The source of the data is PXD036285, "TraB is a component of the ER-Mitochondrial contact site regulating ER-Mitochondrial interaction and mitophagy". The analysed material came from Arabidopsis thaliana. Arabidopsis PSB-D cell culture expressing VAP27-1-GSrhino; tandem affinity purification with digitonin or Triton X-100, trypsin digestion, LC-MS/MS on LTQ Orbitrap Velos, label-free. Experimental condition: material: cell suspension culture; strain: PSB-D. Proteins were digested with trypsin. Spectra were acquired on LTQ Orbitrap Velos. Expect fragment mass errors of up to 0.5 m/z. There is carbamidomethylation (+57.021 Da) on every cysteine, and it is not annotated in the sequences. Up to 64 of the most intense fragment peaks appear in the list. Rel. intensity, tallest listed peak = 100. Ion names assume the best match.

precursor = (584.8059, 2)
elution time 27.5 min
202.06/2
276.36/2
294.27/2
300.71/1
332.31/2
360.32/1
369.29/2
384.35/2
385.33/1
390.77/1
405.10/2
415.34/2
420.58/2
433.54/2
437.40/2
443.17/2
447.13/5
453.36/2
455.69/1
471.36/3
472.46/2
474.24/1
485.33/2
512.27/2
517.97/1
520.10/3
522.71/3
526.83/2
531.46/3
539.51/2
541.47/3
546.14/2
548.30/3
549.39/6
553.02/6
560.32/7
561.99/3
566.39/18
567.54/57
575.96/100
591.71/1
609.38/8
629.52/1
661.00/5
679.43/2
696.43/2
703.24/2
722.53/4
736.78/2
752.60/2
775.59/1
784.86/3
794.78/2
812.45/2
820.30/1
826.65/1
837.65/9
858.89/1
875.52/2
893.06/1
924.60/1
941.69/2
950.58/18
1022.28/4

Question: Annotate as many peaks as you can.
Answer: 276.36 = y2-H2O, 294.27 = y2, 332.31 = b3, 447.13 = b4, 512.27 = y4, 549.39 = y9 2+, 560.32 = b5, 575.96 = parent-H2O 2+, 609.38 = y5, 722.53 = y6, 837.65 = y7, 875.52 = b8, 950.58 = y8

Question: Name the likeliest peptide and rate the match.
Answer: AM[Oxidation]LDIPFAFK (prob. 0.99)